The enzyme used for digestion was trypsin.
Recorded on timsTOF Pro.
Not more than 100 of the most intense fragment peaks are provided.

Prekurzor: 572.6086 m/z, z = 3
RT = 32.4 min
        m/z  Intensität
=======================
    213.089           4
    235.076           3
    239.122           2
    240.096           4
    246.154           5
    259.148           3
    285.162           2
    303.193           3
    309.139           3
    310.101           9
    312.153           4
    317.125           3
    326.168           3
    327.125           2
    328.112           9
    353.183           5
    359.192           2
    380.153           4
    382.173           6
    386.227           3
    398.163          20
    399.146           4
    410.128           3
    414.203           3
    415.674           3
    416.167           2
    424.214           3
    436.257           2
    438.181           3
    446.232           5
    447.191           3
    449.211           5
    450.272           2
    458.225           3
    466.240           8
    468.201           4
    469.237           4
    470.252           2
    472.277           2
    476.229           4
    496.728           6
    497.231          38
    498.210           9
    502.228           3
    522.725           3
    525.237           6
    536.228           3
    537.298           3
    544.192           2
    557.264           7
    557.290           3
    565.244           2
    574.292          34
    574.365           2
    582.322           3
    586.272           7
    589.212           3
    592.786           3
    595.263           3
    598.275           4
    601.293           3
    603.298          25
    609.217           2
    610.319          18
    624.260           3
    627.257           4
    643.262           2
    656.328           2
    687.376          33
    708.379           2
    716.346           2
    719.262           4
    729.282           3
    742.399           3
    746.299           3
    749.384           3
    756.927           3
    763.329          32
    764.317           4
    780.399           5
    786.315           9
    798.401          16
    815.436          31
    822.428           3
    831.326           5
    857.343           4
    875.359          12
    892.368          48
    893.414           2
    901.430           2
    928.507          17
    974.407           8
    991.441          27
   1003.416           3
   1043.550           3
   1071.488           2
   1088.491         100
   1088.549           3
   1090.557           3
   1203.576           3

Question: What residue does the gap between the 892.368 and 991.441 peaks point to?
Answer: Observed 99.073, residue mass 99.068, matched to valine (V).

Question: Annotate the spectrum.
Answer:
466.24 y3 +YQR
603.30 y4 +H
763.33 y5 +C(cam)
892.37 y6 +E
991.44 y7 +V
1088.49 y8 +P
601.29 y9++ +I
449.21 y3-NH3
586.27 y4-NH3
746.30 y5-NH3
438.18 y6-NH3++
974.41 y7-NH3
240.10 b2-H2O
328.11 b3-NH3
398.16 b4-H2O
399.15 b4-NH3
497.23 b5-H2O
610.32 b6-H2O
326.17 int. PVE

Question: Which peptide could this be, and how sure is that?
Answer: QESAVIPVEC(cam)HYQR [very high, 99%]

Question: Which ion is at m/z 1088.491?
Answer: The peak at m/z 1088.491 belongs to y8, i.e. the last 8 residues (PVECHYQR), charge 1+.

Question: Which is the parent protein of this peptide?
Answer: Zona pellucida sperm-binding protein 3 (zp3b, A0A6P6JSI6, Carassius auratus), residues 166 to 179.

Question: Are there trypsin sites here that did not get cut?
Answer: No, none.

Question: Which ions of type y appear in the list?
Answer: y3, y4, y5, y6, y7, y8 and y9.